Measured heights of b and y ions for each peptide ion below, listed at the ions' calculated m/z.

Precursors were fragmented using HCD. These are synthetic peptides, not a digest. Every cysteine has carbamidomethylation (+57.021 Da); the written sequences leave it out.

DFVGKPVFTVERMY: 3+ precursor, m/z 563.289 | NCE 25
182.081:6 = y1,
263.103:48 = b2,
313.122:1 = y2,
322.674:1 = b6++,
349.171:5 = y5++,
362.171:10 = b3,
399.694:7 = y6++,
419.193:1 = b4,
445.742:2 = b8++,
469.223:5 = y3,
473.229:3 = y7++,
496.266:3 = b9++,
547.287:1 = b5,
571.289:13 = y9++,
598.265:34 = y4,
635.337:4 = y10++,
644.340:1 = b6,
663.847:56 = y11++,
688.372:2 = b12++,
697.334:25 = y5,
713.382:100 = y12++,
743.409:12 = b7,
753.892:4 = b13++,
786.916:1 = y13++,
798.381:23 = y6,
890.477:8 = b8,
945.450:6 = y7,
991.525:5 = b9,
1044.518:1 = y8,
1141.571:13 = y9

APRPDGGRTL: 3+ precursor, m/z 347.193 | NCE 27
132.102:1 = y1,
163.103:1 = b3++,
169.097:1 = b2,
195.129:1 = y3++,
233.150:1 = y2,
325.198:1 = b3,
358.190:7 = y7++,
389.251:1 = y3,
436.241:16 = y8++,
446.272:2 = y4,
454.738:1 = b9++,
484.767:100 = y9++,
503.294:13 = y5,
537.278:1 = b5,
618.321:5 = y6,
715.373:13 = y7

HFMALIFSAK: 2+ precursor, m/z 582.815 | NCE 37
147.113:88 = y1,
218.150:43 = y2,
285.135:100 = b2,
305.182:50 = y3,
416.175:6 = b3,
452.250:62 = y4,
487.212:38 = b4,
565.334:17 = y5,
600.296:72 = b5,
678.419:7 = y6,
713.380:44 = b6,
749.456:20 = y7,
860.449:6 = b7,
880.496:36 = y8,
1027.564:21 = y9

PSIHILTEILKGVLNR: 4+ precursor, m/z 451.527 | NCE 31
175.119:8 = y1,
218.121:13 = b4++,
274.663:8 = b5++,
289.162:6 = y2,
343.719:10 = y6++,
381.729:7 = b7++,
400.261:5 = y7++,
402.246:23 = y3,
435.235:45 = b4,
446.250:22 = b8++,
456.803:17 = y8++,
501.314:8 = y4,
502.644:17 = y13+++,
521.324:12 = y9++,
540.338:7 = y14+++,
548.319:27 = b5,
558.336:100 = y5,
559.334:27 = b10++,
569.349:14 = y15+++,
571.848:59 = y10++,
628.390:58 = y11++,
684.932:10 = y12++,
686.431:30 = y6,
799.515:20 = y7,
891.493:19 = b8,
1004.578:8 = b9

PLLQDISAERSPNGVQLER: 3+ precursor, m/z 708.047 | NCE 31
175.119:11 = y1,
211.144:72 = b2,
304.162:1 = y2,
324.228:19 = b3,
417.246:1 = y3,
452.287:7 = b4,
456.749:2 = y8++,
500.265:1 = y9++,
545.304:2 = y4,
562.309:2 = b10++,
567.314:10 = b5,
578.315:9 = y10++,
605.825:1 = b11++,
642.836:3 = y11++,
644.373:1 = y5,
678.355:10 = y12++,
680.398:2 = b6,
701.394:2 = y6,
711.373:1 = b13++,
721.871:41 = y13++,
767.430:1 = b7,
778.413:41 = y14++,
789.418:1 = b15++,
815.437:1 = y7,
835.926:53 = y15++,
853.447:2 = b16++,
899.956:64 = y16++,
912.490:5 = y8,
956.498:100 = y17++,
999.522:4 = y9,
1013.040:26 = y18++

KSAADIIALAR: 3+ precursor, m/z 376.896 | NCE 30
175.119:12 = y1,
180.124:1 = y3++,
215.642:1 = y4++,
216.134:1 = b2,
237.121:1 = b5++,
246.156:13 = y2,
272.184:2 = y5++,
287.171:1 = b3,
293.663:1 = b6++,
350.205:1 = b7++,
358.208:4 = b4,
359.240:28 = y3,
430.277:100 = y4,
473.235:30 = b5,
543.361:16 = y5,
586.320:43 = b6,
656.445:1 = y6,
699.404:4 = b7,
770.441:1 = b8,
842.509:1 = y8

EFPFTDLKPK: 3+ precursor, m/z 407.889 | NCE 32
147.113:18 = y1,
243.176:43 = y4++,
244.166:100 = y2,
277.118:6 = b2,
300.689:2 = y5++,
351.213:6 = y6++,
372.261:27 = y3,
424.747:9 = y7++,
473.274:23 = y8++,
485.345:22 = y4,
600.372:22 = y5,
701.419:51 = y6,
848.488:25 = y7

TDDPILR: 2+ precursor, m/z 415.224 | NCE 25
175.119:11 = y1,
217.082:46 = b2,
249.674:19 = y4++,
288.203:7 = y2,
307.187:7 = y5++,
332.109:25 = b3,
401.287:8 = y3,
498.340:100 = y4,
613.367:68 = y5,
728.394:21 = y6

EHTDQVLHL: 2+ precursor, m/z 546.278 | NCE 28
132.102:25 = y1,
267.109:86 = b2,
269.161:100 = y2,
368.156:6 = b3,
382.245:21 = y3,
480.730:52 = b8++,
481.313:12 = y4,
481.756:43 = y8++,
609.372:14 = y5,
611.242:10 = b5,
710.310:23 = b6,
724.399:27 = y6,
823.394:43 = b7,
825.446:96 = y7

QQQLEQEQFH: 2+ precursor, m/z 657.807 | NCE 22
156.077:30 = y1,
257.124:29 = b2,
303.145:32 = y2,
385.183:10 = b3,
431.204:25 = y3,
498.267:8 = b4,
529.749:31 = y8++,
560.246:40 = y4,
593.778:5 = y9++,
627.310:6 = b5,
688.305:74 = y5,
755.368:3 = b6,
817.348:100 = y6,
884.411:4 = b7,
930.432:55 = y7,
1012.469:6 = b8,
1058.490:39 = y8,
1159.538:5 = b9

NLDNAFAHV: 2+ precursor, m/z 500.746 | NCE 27
118.086:1 = y1,
228.134:30 = b2,
255.145:37 = y2,
326.182:12 = y3,
329.669:1 = y6++,
343.161:6 = b3,
442.206:1 = b8++,
443.725:5 = y8++,
457.204:1 = b4,
473.251:15 = y4,
528.241:3 = b5,
544.288:11 = y5,
658.331:26 = y6,
675.310:1 = b6,
773.358:100 = y7,
886.442:4 = y8

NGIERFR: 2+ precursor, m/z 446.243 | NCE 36
172.072:100 = b2,
175.119:82 = y1,
285.156:27 = b3,
304.169:12 = y4++,
322.187:65 = y2,
360.711:15 = y5++,
389.222:45 = y6++,
414.198:3 = b4,
478.288:10 = y3,
570.299:28 = b5,
607.331:15 = y4,
720.415:5 = y5,
777.437:9 = y6

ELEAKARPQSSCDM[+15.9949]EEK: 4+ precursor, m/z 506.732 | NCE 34
147.113:100 = y1,
276.155:41 = y2,
405.198:39 = y3,
552.233:48 = y4,
599.315:59 = b11++,
667.260:51 = y5,
736.844:52 = b13++,
827.291:28 = y6

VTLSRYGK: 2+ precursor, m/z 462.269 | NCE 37
147.113:38 = y1,
201.123:23 = b2,
204.134:9 = y2,
362.211:11 = y6++,
367.198:9 = y3,
412.735:11 = y7++,
523.299:9 = y4,
610.331:66 = y5,
723.415:100 = y6,
824.462:94 = y7